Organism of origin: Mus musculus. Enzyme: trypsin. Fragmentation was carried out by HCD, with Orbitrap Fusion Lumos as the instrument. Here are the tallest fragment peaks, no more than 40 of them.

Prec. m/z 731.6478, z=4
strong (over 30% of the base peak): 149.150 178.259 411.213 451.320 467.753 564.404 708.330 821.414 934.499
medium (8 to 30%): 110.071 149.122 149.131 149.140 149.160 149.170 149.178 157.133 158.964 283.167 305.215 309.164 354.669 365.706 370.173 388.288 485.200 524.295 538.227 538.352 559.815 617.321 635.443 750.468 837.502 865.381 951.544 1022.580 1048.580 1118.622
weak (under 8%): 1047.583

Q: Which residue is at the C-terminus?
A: Lysine, written K.

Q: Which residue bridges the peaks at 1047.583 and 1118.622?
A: The step is 71.039; alanine (A) has residue mass 71.037 and matches it.

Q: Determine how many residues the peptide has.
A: It has 22 residues.

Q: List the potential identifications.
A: [TMTpro]-ENC[Carbamidomethyl]LILAVSPANSDLANSDALK[TMTpro]
Match probability: 99%
Next best: none close

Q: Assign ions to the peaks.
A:
| m/z | ion |
|---|---|
| 451.320 | y1 |
| 821.414 | b4 |
| 934.499 | b5 |
| 708.330 | b3 |
| 564.404 | y2 |
| 635.443 | y3 |
| 1118.622 | b7 |
| 750.468 | y4 |
| 485.200 | internal PANSD |
| 837.502 | y5 |
| 951.544 | y6 |
| 370.173 | internal SPAN |
| 1048.580 | b6 iso1 |
| 305.215 | intact tag |
| 1022.580 | y7 |
| 1047.583 | b6 |

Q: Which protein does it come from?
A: Dynamin-1 (Dnm1, P39053), residues 167 to 188.

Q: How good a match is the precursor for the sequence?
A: With a calculated m/z of 731.6477, the error comes to +0.1 ppm.

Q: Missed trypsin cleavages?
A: No site was missed.